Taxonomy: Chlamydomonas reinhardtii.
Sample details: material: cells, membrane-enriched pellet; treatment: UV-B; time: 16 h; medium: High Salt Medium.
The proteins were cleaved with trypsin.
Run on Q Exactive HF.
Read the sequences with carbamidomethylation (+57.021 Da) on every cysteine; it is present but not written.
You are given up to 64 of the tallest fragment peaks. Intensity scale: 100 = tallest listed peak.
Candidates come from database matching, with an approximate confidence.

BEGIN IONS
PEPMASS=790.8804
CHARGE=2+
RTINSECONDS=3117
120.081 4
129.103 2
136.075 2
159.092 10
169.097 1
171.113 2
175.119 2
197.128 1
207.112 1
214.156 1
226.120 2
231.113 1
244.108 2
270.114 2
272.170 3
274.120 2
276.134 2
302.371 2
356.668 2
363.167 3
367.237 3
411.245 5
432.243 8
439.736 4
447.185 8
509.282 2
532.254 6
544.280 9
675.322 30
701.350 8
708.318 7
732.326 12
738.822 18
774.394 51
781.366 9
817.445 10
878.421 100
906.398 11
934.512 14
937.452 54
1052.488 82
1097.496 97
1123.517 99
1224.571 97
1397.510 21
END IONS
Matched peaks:
136.075	imm(Y)
159.092	imm(W)
171.113	b(2)
175.119	y(1)
244.108	internal GW
272.170	y(2)
544.280	y(5)
675.322	y(6)
774.394	y(7)
937.452	y(8)
1052.488	y(9)
1123.517	y(10)
1224.571	y(11)
Best match: LGWTADYVMANSPR, very strong, 99%
Modifications: none
Monoisotopic mass: 1579.7453 Da
Precursor mass error: +0.6 ppm
Matched intensity: 55%
Backbone bonds with an ion: 10 of 13
Protein: Pherophorin domain-containing protein (CHLRE_09g396100v5, A0A2K3DD77)
Position in protein: 121-134
Protein's organism: Chlamydomonas reinhardtii
Measured neutral mass: 1579.746 Da